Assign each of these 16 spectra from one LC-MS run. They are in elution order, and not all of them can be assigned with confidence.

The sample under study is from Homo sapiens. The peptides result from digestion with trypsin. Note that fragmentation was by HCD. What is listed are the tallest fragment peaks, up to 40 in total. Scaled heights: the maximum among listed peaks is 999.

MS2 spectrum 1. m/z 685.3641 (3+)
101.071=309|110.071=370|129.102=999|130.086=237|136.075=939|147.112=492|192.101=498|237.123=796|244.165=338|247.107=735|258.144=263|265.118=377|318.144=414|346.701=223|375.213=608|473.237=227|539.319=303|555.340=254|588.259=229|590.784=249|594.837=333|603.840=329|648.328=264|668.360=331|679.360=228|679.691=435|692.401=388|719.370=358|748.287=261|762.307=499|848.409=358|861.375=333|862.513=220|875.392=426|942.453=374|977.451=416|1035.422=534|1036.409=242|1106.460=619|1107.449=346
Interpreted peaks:
129.102 y1-18
237.123 y5-17^2
375.213 b6^2
147.112 y1
679.691 precursor-17^3
977.451 y10
692.401 b5
110.071 Imm-H
719.370 y8
848.409 y9
594.837 b10-18^2
668.360 b11^2
603.840 b10^2
101.071 Imm-Q
539.319 b9^2
648.328 y7
258.144 y2-17
555.340 b4
130.086 y1-17
679.360 precursor-18^3
473.237 y5-17
346.701 b5^2
Proposed peptides: {"RLWVHGLSKEQ(+0.98)ASASGAQK": "99%"}
Calculated mass: 2053.0705 Da
Intensity explained: 53%
Source protein: Semenogelin-2 (SEMG2, Q02383)
Position in protein: 165-183

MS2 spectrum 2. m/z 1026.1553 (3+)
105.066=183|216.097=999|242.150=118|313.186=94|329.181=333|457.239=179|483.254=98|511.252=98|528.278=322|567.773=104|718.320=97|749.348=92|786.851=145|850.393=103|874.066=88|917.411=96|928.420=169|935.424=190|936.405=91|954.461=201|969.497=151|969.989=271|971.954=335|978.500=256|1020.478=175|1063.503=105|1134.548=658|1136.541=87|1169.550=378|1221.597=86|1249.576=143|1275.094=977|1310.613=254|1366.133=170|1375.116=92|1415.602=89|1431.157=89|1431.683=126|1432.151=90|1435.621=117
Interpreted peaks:
216.097 b2
1275.094 y23^2
1134.548 y11
1169.550 y21^2
971.954 b17^2
329.181 b3
528.278 b5
1310.613 y24^2
954.461 y26^3
935.424 y9
457.239 b4
1020.478 precursor-17^3
1366.133 y25-17^2
928.420 y17^2
786.851 y15^2
1249.576 y12
242.150 int. QI
1435.621 y14
1063.503 y10
567.773 y11^2
511.252 b5-17
483.254 int. PKQE
718.320 y14^2
917.411 y9-18
313.186 int. IQA
749.348 y7
1431.157 y26^2
Proposed peptides: {"SQIQAPNPKQEPWHGEN(+0.98)AKGESGQSTNR": "90%"}
Calculated mass: 3075.4395 Da
Intensity explained: 80%
Source protein: Semenogelin-1 (SEMG1, P04279)
Position in protein: 386-413

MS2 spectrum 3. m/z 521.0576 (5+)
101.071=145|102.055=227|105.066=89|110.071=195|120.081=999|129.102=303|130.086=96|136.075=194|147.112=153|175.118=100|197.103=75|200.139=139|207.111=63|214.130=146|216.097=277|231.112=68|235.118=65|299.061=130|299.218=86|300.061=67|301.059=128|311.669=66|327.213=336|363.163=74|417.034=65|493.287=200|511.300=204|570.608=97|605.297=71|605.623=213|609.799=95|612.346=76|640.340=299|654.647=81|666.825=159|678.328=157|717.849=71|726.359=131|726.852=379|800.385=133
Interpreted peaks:
120.081 Imm-F
726.852 y13^2
327.213 b3
129.102 y1-18
640.340 b6
216.097 int. SQ
102.055 Imm-E
605.623 y16^3
511.300 b5
493.287 b5-18
110.071 Imm-H
136.075 Imm-Y
678.328 y12^2
147.112 y1
214.130 b2
101.071 Imm-Q
800.385 y14^2
130.086 y1-17
609.799 y11^2
299.218 a3
654.647 y17^3
612.346 a6
197.103 b2-17
363.163 int. FSQ
717.849 y13-18^2
311.669 b6-18^2
235.118 int. PH
Proposed peptides: {"GRLPSEFSQFPHGQKGQHYSGQ(+0.98)K": "35%", "GRLPSEFSQFPHGQKGQ(+0.98)HYSGQK": "30%", "GRLPSEFSQFPHGQ(+0.98)KGQHYSGQK": "25%"}
The peaks do not settle the modification site.
Source protein: Semenogelin-1 (SEMG1, P04279)
Position in protein: 30-52

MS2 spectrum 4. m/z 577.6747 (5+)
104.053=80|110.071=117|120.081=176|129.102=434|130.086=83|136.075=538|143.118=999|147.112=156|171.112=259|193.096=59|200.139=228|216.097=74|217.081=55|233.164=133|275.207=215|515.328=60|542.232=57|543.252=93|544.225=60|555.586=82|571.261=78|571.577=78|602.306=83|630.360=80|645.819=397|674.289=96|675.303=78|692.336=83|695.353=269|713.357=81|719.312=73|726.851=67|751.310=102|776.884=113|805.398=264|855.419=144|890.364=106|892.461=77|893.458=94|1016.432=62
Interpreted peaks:
143.118 a2
136.075 Imm-Y
129.102 y1-18
645.819 y12^2
695.353 y13^2
805.398 y15^2
171.112 b2
275.207 y2
147.112 y1
855.419 y8
776.884 y14^2
130.086 y1-17
602.306 y11^2
713.357 b7
104.053 Imm-M
216.097 int. NT
217.081 int. TD
Proposed peptides: {"GIAGREEMTDNTGYVSGYKGSGTYDKK": "90%"}
Calculated mass: 2883.3345 Da
Intensity explained: 66%
Source protein: Tubulin polymerization-promoting protein family member 2 (TPPP2, P59282)
Position in protein: 142-168

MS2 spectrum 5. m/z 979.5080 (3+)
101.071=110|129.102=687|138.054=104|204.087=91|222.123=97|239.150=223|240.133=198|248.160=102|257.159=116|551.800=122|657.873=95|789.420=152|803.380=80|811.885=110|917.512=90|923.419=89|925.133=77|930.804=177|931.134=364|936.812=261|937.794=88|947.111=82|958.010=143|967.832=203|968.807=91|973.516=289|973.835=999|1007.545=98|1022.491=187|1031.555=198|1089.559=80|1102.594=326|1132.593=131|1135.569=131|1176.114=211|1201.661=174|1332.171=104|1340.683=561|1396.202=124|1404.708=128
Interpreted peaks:
973.835 precursor-17^3
129.102 y1-18
1340.683 y24^2
1102.594 y9
936.812 y25^3
239.150 b2-18
1176.114 y20^2
1031.555 y8
240.133 b2-17
1022.491 b10
1201.661 y10
789.420 y6
958.010 y16^2
1135.569 b11
1132.593 y19^2
1404.708 y25^2
1396.202 y25-17^2
551.800 y9^2
257.159 b2
101.071 Imm-Q
811.885 b15^2
1332.171 y24-17^2
248.160 y2
1007.545 y17^2
657.873 y11^2
917.512 y7
923.419 b9
803.380 b15-17^2
Proposed peptides: {"KQGGSQSSYVLQTEELVANKQQRETK": "99%"}
Calculated mass: 2935.4999 Da
Intensity explained: 77%
Source protein: Semenogelin-1 (SEMG1, P04279)
Position in protein: 186-211

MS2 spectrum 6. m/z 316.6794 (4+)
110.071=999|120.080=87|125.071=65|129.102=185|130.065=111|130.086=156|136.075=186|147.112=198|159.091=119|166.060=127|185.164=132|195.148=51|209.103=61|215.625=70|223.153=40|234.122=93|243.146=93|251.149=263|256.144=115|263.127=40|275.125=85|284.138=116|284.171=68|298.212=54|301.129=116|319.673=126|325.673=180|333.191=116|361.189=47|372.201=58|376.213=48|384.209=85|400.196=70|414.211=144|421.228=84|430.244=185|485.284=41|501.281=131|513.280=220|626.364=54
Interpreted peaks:
110.071 Imm-H
251.149 b2
513.280 b4
147.112 y1
136.075 Imm-Y
129.102 y1-18
430.244 y3
130.086 y1-17
414.211 b3
501.281 y4
319.673 y5^2
159.091 Imm-W
284.138 int. PW
301.129 int. HY
333.191 y2
256.144 int. PW-28
384.209 y9^3
215.625 y3^2
400.196 int. HYV
284.171 y7^3
209.103 int. HA
626.364 b5
376.213 y6^2
485.284 a4
223.153 a2
Proposed peptides: {"IHYVIHAPWK": "99%"}
Calculated mass: 1262.6924 Da
Intensity explained: 75%
Source protein: Probable inactive ribonuclease-like protein 13 (RNASE13, Q5GAN3)
Position in protein: 71-80

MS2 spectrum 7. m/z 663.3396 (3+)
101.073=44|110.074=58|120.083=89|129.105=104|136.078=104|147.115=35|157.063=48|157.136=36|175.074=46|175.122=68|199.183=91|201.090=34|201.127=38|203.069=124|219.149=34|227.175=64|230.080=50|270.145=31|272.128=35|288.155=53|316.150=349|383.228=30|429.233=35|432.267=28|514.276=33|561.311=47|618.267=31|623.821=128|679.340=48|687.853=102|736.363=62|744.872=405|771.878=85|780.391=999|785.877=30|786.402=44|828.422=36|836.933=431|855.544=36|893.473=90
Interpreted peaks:
780.391 y13^2
836.933 y14^2
744.872 y12^2
316.150 b3
623.821 y10^2
687.853 y11^2
893.473 y15^2
771.878 y13-17^2
227.175 int. LL
736.363 y12-17^2
288.155 a3
679.340 y11-17^2
561.311 y4
786.402 y6-17
828.422 y14-17^2
429.233 b4
432.267 y3
Proposed peptides: {"SDLLANQSQEVLEERTR": "99%"}
Calculated mass: 1986.9970 Da
Intensity explained: 71%
Source protein: Spermatogenesis-associated protein 19, mitochondrial (SPATA19, Q7Z5L4)
Position in protein: 97-113

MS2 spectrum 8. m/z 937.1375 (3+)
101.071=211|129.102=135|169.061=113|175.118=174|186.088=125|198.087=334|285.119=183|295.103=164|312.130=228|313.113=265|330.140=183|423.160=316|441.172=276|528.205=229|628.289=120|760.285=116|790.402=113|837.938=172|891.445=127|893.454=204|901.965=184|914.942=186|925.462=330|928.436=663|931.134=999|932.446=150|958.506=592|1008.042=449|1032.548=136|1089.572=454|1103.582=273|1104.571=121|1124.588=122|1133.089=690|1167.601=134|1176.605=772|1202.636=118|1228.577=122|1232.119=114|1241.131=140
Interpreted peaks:
931.134 precursor-18^3
1176.605 y20^2
1133.089 y19^2
958.506 y16^2
1089.572 y18^2
1008.042 y17^2
441.172 b5-17
1103.582 y9
313.113 b4-17
528.205 b6-17
312.130 b4-18
101.071 a1
893.454 y15-17^2
901.965 y15^2
330.140 b4
837.938 y14^2
1032.548 y8
129.102 y1-18
1167.601 y20-18^2
186.088 b2
1202.636 y10
1232.119 y21-17^2
790.402 y6
169.061 b2-17
Proposed peptides: {"QGGSQSSYVLQTEELVANKQ(+0.98)QRETK": "45%", "QGGSQSSYVLQTEELVANKQQ(+0.98)RETK": "45%"}
The peaks do not settle the modification site.
Source protein: Semenogelin-1 (SEMG1, P04279)
Position in protein: 187-211

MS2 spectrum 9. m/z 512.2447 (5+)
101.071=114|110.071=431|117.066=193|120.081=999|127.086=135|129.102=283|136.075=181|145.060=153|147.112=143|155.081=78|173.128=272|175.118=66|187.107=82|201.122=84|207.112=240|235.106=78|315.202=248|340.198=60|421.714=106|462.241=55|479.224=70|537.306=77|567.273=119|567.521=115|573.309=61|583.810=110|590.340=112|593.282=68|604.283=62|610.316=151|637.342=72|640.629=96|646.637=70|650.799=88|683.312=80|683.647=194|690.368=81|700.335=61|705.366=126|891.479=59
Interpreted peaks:
120.081 Imm-F
110.071 Imm-H
129.102 y1-18
173.128 int. SI-28
207.112 int. SF-28
117.066 a2
136.075 Imm-Y
145.060 b2
147.112 y1
705.366 y5
567.273 y13^3
101.071 Imm-Q
590.340 y4
421.714 y6^2
650.799 y10^2
201.122 int. SI
235.106 int. SF
646.637 y15^3
479.224 y7^2
593.282 y9^2
700.335 y11^2
573.309 y4-17
Proposed peptides: {"GSFSIQHTYHVDIN(+0.98)DHDWTRK": "99%"}
Calculated mass: 2556.1782 Da
Intensity explained: 69%
Source protein: Semenogelin-2 (SEMG2, Q02383)
Position in protein: 61-81

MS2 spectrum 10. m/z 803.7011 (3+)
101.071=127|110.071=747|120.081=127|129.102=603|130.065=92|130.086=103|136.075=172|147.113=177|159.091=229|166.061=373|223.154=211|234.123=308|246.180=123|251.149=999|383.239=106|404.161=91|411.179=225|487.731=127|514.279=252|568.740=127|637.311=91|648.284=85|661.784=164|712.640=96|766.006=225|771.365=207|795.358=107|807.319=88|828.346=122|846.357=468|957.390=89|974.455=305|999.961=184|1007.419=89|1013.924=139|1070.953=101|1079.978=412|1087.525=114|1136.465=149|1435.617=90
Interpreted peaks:
251.149 b2
110.071 Imm-H
129.102 y1-18
846.357 y7
1079.978 y18^2
974.455 y8
514.279 y4
159.091 Imm-W
766.006 y19^3
411.179 b3
223.154 a2
999.961 y17^2
147.113 y1
661.784 b11^2
1136.465 b10
1013.924 b17^2
487.731 y8^2
568.740 b10^2
246.180 y2
828.346 y7-18
1087.525 y9
383.239 y3
130.086 y1-17
1070.953 y18-18^2
637.311 y10^2
404.161 b7^2
1435.617 b12
1007.419 b9
807.319 b7
Proposed peptides: {"LHC(+57.02)SGHDLSEWLKGC(+57.02)DMHVK": "99%"}
Calculated mass: 2408.0824 Da
Intensity explained: 79%
Source protein: Sperm acrosome-associated protein 5 (SPACA5, Q96QH8)
Position in protein: 133-152

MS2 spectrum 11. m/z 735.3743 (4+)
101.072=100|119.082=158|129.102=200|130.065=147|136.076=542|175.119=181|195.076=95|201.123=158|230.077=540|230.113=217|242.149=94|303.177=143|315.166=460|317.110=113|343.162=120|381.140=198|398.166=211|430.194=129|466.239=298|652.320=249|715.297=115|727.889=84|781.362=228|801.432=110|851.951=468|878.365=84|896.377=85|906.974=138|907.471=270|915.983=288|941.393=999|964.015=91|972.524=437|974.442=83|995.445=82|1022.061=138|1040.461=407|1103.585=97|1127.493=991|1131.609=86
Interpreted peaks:
136.076 Imm-Y
851.951 y14^2
972.524 y16^2
915.983 y15^2
907.471 y15-17^2
230.113 b2
129.102 y1-18
1022.061 y17^2
906.974 y15-18^2
715.297 b8-18
801.432 y13^2
101.072 Imm-Q
1103.585 y18^2
964.015 y16-17^2
1131.609 y9
896.377 b9
878.365 b9-18
995.445 b10
Proposed peptides: {"TQGGSQSSYVLQTEELVVN(+0.98)KQQRETK": "45%", "TQGGSQSSYVLQTEELVVNKQ(+0.98)QRETK": "25%", "TQGGSQSSYVLQTEELVVNKQQ(+0.98)RETK": "20%"}
The peaks do not settle the modification site.
Source protein: Semenogelin-2 (SEMG2, Q02383)
Position in protein: 186-211

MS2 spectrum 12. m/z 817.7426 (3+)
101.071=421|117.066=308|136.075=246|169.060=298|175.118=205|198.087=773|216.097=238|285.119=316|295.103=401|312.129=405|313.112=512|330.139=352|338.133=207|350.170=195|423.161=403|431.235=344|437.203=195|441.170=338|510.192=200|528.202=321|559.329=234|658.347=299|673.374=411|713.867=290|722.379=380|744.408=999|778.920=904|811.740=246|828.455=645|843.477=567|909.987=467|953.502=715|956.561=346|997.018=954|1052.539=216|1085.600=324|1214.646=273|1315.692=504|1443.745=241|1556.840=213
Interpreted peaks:
744.408 y6
997.018 y17^2
778.920 y13^2
953.502 y16^2
828.455 y14^2
843.477 y7
313.112 b4-17
1315.692 y11
909.987 y15^2
101.071 a1
673.374 y5
312.129 b4-18
722.379 y12^2
330.139 b4
956.561 y8
431.235 y3
441.170 b5-18
1085.600 y9
528.202 b6-18
658.347 y11^2
169.060 b2-17
713.867 y12-17^2
1214.646 y10
136.075 Imm-Y
811.740 precursor-18^3
1443.745 y12
559.329 y4
1052.539 y18-18^2
1556.840 y13
338.133 int. SSY
175.118 y1
350.170 int. SYV
437.203 int. SSYV
Proposed peptides: {"QGGSQ(+0.98)SSYVLQTEELVANKQQR": "65%", "Q(+0.98)GGSQSSYVLQTEELVANKQQR": "25%", "QGGSQSSYVLQTEELVANKQQR via the M+1 peak": "10%"}
Source protein: Semenogelin-1 (SEMG1, P04279)
Position in protein: 187-208

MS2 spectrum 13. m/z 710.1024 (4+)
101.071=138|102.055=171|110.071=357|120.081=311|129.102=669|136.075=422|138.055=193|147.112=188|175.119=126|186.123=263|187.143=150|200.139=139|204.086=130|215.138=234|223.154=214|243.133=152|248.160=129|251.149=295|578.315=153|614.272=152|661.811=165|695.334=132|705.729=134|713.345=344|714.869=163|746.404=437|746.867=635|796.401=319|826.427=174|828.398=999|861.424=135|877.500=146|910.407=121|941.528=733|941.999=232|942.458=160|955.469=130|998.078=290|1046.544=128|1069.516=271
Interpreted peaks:
828.398 y16^2
129.102 y1-18
746.867 y15^2
746.404 y8
136.075 Imm-Y
713.345 b7
796.401 y16-64^2
1069.516 b10
186.123 b2
215.138 int. LE-28
147.112 y1
826.427 b8
102.055 Imm-E
661.811 y13^2
714.869 y15-64^2
578.315 y6
243.133 int. LE
614.272 b6
861.424 y9
695.334 b7-18
955.469 b9
248.160 y2
1046.544 y11
Proposed peptides: {"GKSPDEVLENIYGLM(+15.99)EGKDPATTGATK": "99%"}
Calculated mass: 2836.3801 Da
Intensity explained: 63%
Source protein: Tubulin polymerization-promoting protein family member 2 (TPPP2, P59282)
Position in protein: 84-110

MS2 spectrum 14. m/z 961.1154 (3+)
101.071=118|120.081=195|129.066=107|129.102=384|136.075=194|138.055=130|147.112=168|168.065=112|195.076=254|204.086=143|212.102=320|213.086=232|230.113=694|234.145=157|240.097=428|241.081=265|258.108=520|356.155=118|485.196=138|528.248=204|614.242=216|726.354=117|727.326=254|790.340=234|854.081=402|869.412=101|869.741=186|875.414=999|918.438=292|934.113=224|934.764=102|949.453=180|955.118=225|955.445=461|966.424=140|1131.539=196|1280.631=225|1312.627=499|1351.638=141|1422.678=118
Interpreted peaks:
875.414 y23^3
230.113 a2
258.108 b2
1312.627 y23^2
955.445 precursor-17^3
240.097 b2-18
129.102 y1-18
918.438 y7
241.081 b2-17
790.340 y6
955.118 precursor-18^3
614.242 int. PGSNEE
528.248 y4
1131.539 y9
120.081 Imm-F
136.075 Imm-Y
949.453 y16^2
147.112 y1
234.145 y2
1351.638 y11
966.424 b9-18
485.196 int. PGSNE
101.071 a1
1422.678 y12
356.155 int. PGSN
129.066 int. AG
Proposed peptides: {"QEPGSNEEIKEFAAGYNVKFDM(+15.99)FSK": "90%"}
Calculated mass: 2880.3276 Da
Intensity explained: 73%
Source protein: Phospholipid hydroperoxide glutathione peroxidase GPX4 (GPX4, P36969)
Position in protein: 108-132

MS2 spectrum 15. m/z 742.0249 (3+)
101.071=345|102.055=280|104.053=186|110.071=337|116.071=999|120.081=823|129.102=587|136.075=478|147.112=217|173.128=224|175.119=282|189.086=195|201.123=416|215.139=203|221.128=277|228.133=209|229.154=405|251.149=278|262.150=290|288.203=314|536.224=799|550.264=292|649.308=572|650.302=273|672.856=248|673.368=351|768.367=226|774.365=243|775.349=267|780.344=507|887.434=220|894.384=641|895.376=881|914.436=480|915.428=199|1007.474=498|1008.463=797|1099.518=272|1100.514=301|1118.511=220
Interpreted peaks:
895.376 y7
536.224 y4
1008.463 y8
649.308 y5
780.344 y6
1100.514 b10-17
550.264 b10-18^2
262.150 y2
175.119 y1
102.055 Imm-E
1099.518 b10-18
774.365 b7
887.434 b8
189.086 b2
104.053 Imm-M
Proposed peptides: {"TSNKIDDIETVIN(+0.98)MLC(+57.02)NSR": "70%", "TSN(+0.98)KIDDIETVINMLC(+57.02)NSR": "30%"}
The peaks do not settle the modification site.
Source protein: Sperm equatorial segment protein 1 (SPESP1, Q6UW49)
Position in protein: 289-307

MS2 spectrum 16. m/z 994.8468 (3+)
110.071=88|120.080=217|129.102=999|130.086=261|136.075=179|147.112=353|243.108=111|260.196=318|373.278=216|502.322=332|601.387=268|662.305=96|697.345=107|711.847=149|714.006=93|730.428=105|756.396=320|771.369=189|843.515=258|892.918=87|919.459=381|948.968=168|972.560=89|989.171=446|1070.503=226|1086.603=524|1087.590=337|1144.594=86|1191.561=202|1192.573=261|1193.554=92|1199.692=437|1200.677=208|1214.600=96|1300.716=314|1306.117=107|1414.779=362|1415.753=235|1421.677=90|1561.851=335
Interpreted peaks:
129.102 y1-18
1086.603 y9
989.171 precursor-17^3
1199.692 y10
919.459 b8
1414.779 y12
147.112 y1
1561.851 y13
502.322 y4
756.396 b7
260.196 y2
1300.716 y11
601.387 y5
130.086 y1-17
843.515 y7
1070.503 b18^2
120.080 Imm-F
373.278 y3
1191.561 b20^2
136.075 Imm-Y
948.968 b16^2
243.108 int. NQ
730.428 y6
1421.677 b12
972.560 y8
Proposed peptides: {"KNQNASLYKDC(+57.02)VFNTLNELEVELLK": "99%"}
Calculated mass: 2981.5168 Da
Intensity explained: 77%
Source protein: Protein FAM209B (FAM209B, Q5JX69)
Position in protein: 101-125